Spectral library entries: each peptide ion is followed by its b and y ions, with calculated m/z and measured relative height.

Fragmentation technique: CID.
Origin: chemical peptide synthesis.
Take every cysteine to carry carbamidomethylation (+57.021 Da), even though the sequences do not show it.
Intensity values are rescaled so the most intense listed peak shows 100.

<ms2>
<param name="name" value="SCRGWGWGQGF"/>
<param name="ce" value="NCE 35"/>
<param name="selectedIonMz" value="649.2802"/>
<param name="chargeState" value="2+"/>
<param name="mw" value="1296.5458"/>
<Mz>223.108 248.070 324.140 351.166 404.171 408.188 445.690 461.193 474.201 525.749 538.230 566.741 594.267 704.293 837.368 890.373 894.389 947.394 1050.490 1075.453 1132.474</Mz>
<intensity>6 2 1 6 12 23 4 14 2 1 60 45 18 25 5 100 8 19 9 15 2</intensity>
<ion>"y2" "b2" "b5^2" "y3" "b3" "y4" "b7^2" "b4" "b8^2" "y9^2" "b9^2" "b10^2" "y5" "b6" "y7" "b7" "y8" "b8" "y9" "b9" "b10"</ion>
</ms2>

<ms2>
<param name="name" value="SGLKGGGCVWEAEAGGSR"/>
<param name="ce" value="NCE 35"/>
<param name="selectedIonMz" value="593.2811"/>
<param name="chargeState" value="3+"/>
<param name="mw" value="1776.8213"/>
<Mz>175.119 222.134 224.119 258.145 262.151 279.156 288.640 319.172 324.159 359.171 376.194 386.240 388.680 408.705 443.261 447.231 481.720 500.283 501.745 531.254 557.304 566.266 576.274 601.785 611.269 647.311 666.306 668.291 701.825 717.335 730.335 758.846 776.353 802.362 816.403 817.391 962.433 1002.483 1061.501 1131.525 1202.562 1331.605</Mz>
<intensity>5 1 2 4 14 3 2 14 3 7 86 3 9 10 5 58 32 11 40 20 16 82 100 4 9 50 54 3 96 15 37 12 43 11 33 15 7 10 1 3 1 1</intensity>
<ion>"y1" "b5^2" "y5^2" "b3" "y2" "b7^2" "y6^2" "y3" "y7^2" "b8^2" "y4" "b4" "y8^2" "b9^2" "b5" "y5" "y9^2" "b6" "b10^2" "y10^2" "b7" "b11^2" "y6" "b12^2" "y11^2" "y7" "b13^2" "y13^2" "b14^2" "b8" "b15^2" "b16^2" "y8" "b17^2" "b9" "y16^2" "y9" "b10" "y10" "b11" "b12" "b13"</ion>
</ms2>

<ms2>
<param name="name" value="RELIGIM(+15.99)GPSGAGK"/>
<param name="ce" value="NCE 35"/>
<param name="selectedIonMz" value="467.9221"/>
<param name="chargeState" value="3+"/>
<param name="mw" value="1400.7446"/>
<Mz>143.579 147.113 200.121 204.134 210.116 256.663 258.642 275.171 285.174 286.151 287.153 332.193 341.716 360.671 399.235 415.234 417.213 419.225 443.744 445.724 492.271 502.266 512.319 516.278 535.787 564.298 569.341 573.299 599.816 623.329 628.327 682.425 720.334 829.460 833.419 886.482 890.440 983.534 1198.625</Mz>
<intensity>1 1 1 4 1 1 5 1 1 1 11 3 23 79 4 100 8 3 20 11 2 2 14 25 3 2 41 81 12 1 3 44 43 5 1 2 1 1 1</intensity>
<ion>"b2^2" "y1" "b3^2" "y2" "y5^2" "b4^2" "y6^2" "y3" "b5^2" "b2" "y7^2" "y4" "b6^2" "y8^2" "b3" "b7^2" "y9^2" "y5" "b8^2" "y10^2" "b9^2" "y11^2" "b4" "y6" "b10^2" "b11^2" "b5" "y7" "b12^2" "y13^2" "b13^2" "b6" "y8" "b7" "y9" "b8" "y10" "b9" "b12"</ion>
</ms2>

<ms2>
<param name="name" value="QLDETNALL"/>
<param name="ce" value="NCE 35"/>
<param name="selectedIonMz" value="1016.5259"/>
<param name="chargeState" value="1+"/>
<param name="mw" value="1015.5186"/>
<Mz>316.223 357.177 430.266 486.219 531.314 587.267 660.356 701.310 772.347 775.383 885.431 888.467</Mz>
<intensity>1 2 1 3 8 4 2 6 29 3 100 1</intensity>
<ion>"y3" "b3" "y4" "b4" "y5" "b5" "y6" "b6" "b7" "y7" "b8" "y8"</ion>
</ms2>

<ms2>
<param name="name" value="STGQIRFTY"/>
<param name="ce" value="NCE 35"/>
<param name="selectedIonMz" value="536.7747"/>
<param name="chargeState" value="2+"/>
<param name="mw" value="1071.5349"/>
<Mz>182.081 189.087 246.108 283.129 293.653 322.180 374.167 395.714 430.197 442.735 446.238 487.251 493.259 586.298 643.352 699.382 790.421 827.441 884.462 891.468 985.510</Mz>
<intensity>34 21 1 25 1 1 18 2 19 28 64 28 12 84 45 66 36 12 84 100 1</intensity>
<ion>"y1" "b2" "b3" "y2" "y4^2" "b6^2" "b4" "b7^2" "y3" "y7^2" "b8^2" "b5" "y8^2" "y4" "b6" "y5" "b7" "y6" "y7" "b8" "y8"</ion>
</ms2>

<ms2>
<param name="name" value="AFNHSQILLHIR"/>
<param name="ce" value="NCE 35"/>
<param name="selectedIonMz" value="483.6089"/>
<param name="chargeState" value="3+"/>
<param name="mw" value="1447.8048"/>
<Mz>175.119 213.135 219.113 269.677 279.127 288.203 326.219 333.156 343.156 382.761 399.698 425.262 446.790 456.240 470.215 490.306 512.782 538.346 557.247 558.835 581.312 615.857 637.854 651.430 685.305 689.391 764.514 798.389 892.573 911.473 979.605 1024.557 1161.616</Mz>
<intensity>6 17 6 21 2 14 17 4 10 17 24 78 7 28 8 13 7 100 3 37 19 84 10 58 19 9 15 43 1 19 4 6 1</intensity>
<ion>"y1" "y3^2" "b2" "y4^2" "b5^2" "y2" "y5^2" "b3" "b6^2" "y6^2" "b7^2" "y3" "y7^2" "b8^2" "b4" "y8^2" "b9^2" "y4" "b5" "y9^2" "b10^2" "y10^2" "b11^2" "y5" "b6" "y11^2" "y6" "b7" "y7" "b8" "y8" "b9" "b10"</ion>
</ms2>

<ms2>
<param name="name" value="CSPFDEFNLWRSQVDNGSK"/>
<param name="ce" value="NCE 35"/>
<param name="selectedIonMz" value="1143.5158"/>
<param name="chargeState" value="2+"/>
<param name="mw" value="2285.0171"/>
<Mz>345.123 405.209 492.191 520.236 607.218 619.305 645.333 702.355 726.822 736.261 747.363 770.338 834.367 834.395 840.410 883.329 897.924 941.415 971.458 990.496 997.372 998.436 1019.984 1026.947 1063.500 1070.463 1110.456 1176.576 1296.535 1403.703 1452.636 1539.669 1550.771 1679.814 1766.796 1794.841 1881.823 1941.909 1995.865</Mz>
<intensity>1 8 1 1 2 2 3 10 1 6 2 3 4 4 3 34 1 5 2 1 18 5 6 2 2 19 43 92 1 100 1 1 3 2 1 1 9 1 4</intensity>
<ion>"b3" "y4" "b4" "y5" "b5" "y6" "y11^2" "y12^2" "b11^2" "b6" "y7" "b12^2" "b13^2" "y8" "y14^2" "b7" "y15^2" "b15^2" "y16^2" "y9" "b8" "b16^2" "y17^2" "b17^2" "y18^2" "b18^2" "b9" "y10" "b10" "y12" "b11" "b12" "y13" "y14" "b14" "y15" "b15" "y16" "b16"</ion>
</ms2>

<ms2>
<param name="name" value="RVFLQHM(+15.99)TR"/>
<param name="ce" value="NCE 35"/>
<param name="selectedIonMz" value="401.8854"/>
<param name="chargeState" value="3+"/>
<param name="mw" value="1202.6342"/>
<Mz>175.119 202.126 212.105 256.177 258.668 276.167 280.634 322.698 391.227 403.245 423.202 464.745 515.269 516.329 524.274 560.261 644.388 688.320 801.404 948.472</Mz>
<intensity>19 3 2 8 8 25 52 11 78 1 50 18 9 100 13 78 69 7 1 1</intensity>
<ion>"y1" "b3^2" "y3^2" "b2" "b4^2" "y2" "y4^2" "b5^2" "b6^2" "b3" "y3" "b7^2" "b8^2" "b4" "y8^2" "y4" "b5" "y5" "y6" "y7"</ion>
</ms2>

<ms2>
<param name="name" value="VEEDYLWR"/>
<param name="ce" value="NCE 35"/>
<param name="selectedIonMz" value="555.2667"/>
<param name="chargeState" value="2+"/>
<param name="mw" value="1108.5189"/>
<Mz>175.119 229.118 319.176 358.161 361.198 376.690 441.211 473.188 474.282 505.733 636.251 637.346 749.335 752.373 881.415 935.415 1010.458</Mz>
<intensity>2 34 1 6 29 1 6 8 23 4 8 19 14 25 100 3 7</intensity>
<ion>"y1" "b2" "y4^2" "b3" "y2" "y5^2" "y6^2" "b4" "y3" "y7^2" "b5" "y4" "b6" "y5" "y6" "b7" "y7"</ion>
</ms2>

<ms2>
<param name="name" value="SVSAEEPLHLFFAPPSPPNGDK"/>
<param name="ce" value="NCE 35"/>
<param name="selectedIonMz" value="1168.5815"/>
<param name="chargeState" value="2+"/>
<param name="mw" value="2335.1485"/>
<Mz>345.177 433.204 474.219 530.257 563.780 603.262 627.310 679.343 693.856 700.315 714.342 762.386 763.388 811.394 811.914 813.399 855.430 903.957 908.447 950.458 952.483 979.484 996.497 1038.015 1063.542 1126.553 1210.610 1273.621 1357.679 1386.705 1428.716 1523.764 1525.769 1622.821 1636.848 1709.853 1733.901 1806.906 1903.959 1991.986</Mz>
<intensity>1 1 1 2 1 1 24 1 1 1 5 12 4 5 5 1 1 1 100 9 1 18 1 1 18 10 12 17 21 11 98 9 3 1 1 14 12 1 1 1</intensity>
<ion>"b4" "y4" "b5" "y5" "y11^2" "b6" "y6" "b12^2" "y13^2" "b7" "y7" "y14^2" "b14^2" "y8" "b15^2" "b8" "b16^2" "b17^2" "y9" "b9" "b18^2" "y10" "y18^2" "b20^2" "b10" "y11" "b11" "y12" "b12" "y13" "b13" "y14" "b14" "b15" "y15" "b16" "y16" "b17" "b18" "y18"</ion>
</ms2>

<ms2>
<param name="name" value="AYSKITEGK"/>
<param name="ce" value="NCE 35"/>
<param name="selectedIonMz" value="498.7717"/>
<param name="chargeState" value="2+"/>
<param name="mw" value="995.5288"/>
<Mz>147.113 204.134 235.108 274.158 282.163 322.140 332.687 333.177 338.205 381.721 397.208 425.719 434.225 450.235 463.253 547.309 563.319 664.366 675.404 762.436 793.409 850.430 925.499</Mz>
<intensity>6 50 22 4 5 10 8 7 8 58 15 13 49 13 31 58 18 18 31 100 72 15 2</intensity>
<ion>"y1" "y2" "b2" "y5^2" "b5^2" "b3" "b6^2" "y3" "y6^2" "y7^2" "b7^2" "b8^2" "y4" "b4" "y8^2" "y5" "b5" "b6" "y6" "y7" "b7" "b8" "y8"</ion>
</ms2>